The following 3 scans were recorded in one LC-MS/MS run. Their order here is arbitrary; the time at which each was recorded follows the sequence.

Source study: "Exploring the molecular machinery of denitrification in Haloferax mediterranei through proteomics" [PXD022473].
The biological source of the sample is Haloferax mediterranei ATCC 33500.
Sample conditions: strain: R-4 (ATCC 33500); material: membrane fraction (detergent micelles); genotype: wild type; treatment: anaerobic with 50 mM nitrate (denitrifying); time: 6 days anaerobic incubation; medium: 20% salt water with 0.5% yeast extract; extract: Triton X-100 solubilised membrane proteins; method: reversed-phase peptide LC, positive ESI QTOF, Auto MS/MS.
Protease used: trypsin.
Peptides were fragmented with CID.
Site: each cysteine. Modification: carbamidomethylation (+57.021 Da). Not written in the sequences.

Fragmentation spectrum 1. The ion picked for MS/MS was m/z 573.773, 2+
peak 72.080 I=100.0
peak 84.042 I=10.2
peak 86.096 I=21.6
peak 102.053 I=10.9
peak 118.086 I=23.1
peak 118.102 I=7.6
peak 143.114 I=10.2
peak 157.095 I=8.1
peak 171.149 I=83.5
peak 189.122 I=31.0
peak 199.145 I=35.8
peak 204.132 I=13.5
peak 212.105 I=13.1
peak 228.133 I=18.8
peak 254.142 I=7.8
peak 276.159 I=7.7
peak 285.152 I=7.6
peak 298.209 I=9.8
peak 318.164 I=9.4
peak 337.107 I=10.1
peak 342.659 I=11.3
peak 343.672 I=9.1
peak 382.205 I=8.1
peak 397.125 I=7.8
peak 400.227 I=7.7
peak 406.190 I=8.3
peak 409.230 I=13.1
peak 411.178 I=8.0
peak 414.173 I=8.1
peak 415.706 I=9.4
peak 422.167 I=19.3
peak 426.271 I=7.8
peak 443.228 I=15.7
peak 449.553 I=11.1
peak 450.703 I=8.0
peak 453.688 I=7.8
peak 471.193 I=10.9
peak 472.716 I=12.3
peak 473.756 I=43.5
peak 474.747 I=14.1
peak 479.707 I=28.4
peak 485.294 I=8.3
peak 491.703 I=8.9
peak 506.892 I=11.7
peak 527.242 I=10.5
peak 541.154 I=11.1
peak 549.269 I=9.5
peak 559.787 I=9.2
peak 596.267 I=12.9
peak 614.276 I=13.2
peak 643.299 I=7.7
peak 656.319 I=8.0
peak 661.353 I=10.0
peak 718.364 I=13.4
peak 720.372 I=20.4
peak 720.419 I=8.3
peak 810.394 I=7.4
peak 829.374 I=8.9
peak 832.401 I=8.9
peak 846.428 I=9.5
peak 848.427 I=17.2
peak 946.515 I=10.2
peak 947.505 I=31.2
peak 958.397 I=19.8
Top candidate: NPDSLSSQEAV (confident)
Interpreted peaks: [(118.086, "y1"), (189.122, "y2"), (318.164, "y3"), (212.105, "b2"), (527.242, "b5"), (614.276, "b6"), (829.374, "b8"), (958.397, "b9"), (596.267, "b6-H2O"), (72.080, "imm V"), (86.096, "imm L/I"), (102.053, "imm E")]
Retention time: 33.2 min

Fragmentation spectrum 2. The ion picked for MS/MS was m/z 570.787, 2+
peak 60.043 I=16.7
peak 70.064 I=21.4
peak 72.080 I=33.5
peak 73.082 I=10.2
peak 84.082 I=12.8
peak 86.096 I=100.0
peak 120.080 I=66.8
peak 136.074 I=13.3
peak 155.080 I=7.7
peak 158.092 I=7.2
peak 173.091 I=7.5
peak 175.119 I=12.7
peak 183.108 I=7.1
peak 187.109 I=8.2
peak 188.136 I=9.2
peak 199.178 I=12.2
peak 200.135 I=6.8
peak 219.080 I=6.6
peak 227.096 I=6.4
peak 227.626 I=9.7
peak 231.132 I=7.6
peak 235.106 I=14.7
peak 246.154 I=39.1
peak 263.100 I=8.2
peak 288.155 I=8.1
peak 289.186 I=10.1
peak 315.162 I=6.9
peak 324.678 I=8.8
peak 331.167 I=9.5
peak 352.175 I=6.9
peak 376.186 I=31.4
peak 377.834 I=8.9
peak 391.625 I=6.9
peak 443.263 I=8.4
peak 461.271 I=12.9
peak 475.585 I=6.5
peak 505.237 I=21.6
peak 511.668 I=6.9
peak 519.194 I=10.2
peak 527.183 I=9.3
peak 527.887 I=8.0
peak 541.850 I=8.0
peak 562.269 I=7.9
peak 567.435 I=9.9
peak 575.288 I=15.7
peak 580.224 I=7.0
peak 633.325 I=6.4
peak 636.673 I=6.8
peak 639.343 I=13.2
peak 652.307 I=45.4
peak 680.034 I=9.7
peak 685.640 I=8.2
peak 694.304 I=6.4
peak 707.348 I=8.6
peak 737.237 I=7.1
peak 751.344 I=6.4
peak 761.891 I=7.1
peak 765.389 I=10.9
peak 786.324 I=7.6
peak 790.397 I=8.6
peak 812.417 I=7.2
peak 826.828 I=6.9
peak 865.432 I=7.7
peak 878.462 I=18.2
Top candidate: FDLIFGSN[+0.9840]AR (confident)
Interpreted peaks: [(175.119, "y1"), (246.154, "y2"), (505.237, "y5"), (652.307, "y6"), (765.389, "y7"), (878.462, "y8"), (263.100, "b2"), (376.186, "b3"), (158.092, "y1-NH3"), (235.106, "a2"), (562.269, "precursor-NH3^2"), (86.096, "imm L/I"), (120.080, "imm F")]
Retention time: 75.0 min

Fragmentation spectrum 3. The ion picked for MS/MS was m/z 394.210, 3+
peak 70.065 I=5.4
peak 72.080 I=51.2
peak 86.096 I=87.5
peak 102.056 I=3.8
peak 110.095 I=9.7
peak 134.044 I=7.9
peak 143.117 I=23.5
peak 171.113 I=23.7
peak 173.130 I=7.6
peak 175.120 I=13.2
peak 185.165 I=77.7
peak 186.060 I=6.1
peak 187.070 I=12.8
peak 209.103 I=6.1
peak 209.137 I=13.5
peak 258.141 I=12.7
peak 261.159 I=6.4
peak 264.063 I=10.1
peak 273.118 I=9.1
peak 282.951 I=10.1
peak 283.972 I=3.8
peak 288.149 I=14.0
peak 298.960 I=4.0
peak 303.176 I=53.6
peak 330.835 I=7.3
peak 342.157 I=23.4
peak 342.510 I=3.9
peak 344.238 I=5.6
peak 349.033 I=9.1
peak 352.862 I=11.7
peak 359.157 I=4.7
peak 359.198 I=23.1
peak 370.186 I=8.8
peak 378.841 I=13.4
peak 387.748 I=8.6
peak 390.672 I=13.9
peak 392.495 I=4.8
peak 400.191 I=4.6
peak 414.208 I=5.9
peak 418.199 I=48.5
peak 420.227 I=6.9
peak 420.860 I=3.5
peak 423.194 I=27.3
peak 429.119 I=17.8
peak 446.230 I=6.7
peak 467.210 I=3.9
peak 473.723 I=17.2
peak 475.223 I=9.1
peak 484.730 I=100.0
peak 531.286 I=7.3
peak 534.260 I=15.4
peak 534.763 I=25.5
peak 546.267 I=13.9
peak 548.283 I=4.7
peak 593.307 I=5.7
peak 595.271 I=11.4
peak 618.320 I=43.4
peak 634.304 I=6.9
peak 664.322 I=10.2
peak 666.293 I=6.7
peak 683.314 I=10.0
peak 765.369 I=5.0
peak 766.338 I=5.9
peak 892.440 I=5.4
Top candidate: LVGEVHAGN[+0.9840]QR (probable)
Interpreted peaks: [(175.120, "y1"), (303.176, "y2"), (418.199, "y3"), (475.223, "y4"), (546.267, "y5"), (683.314, "y6"), (342.157, "y6^2"), (484.730, "y9^2"), (534.260, "y10^2"), (400.191, "y3-H2O"), (666.293, "y6-NH3"), (765.369, "y7-NH3"), (185.165, "a2"), (187.070, "int. GE"), (209.103, "int. HA"), (423.194, "int. GEVH"), (72.080, "imm V"), (86.096, "imm L/I")]
Retention time: 19.1 min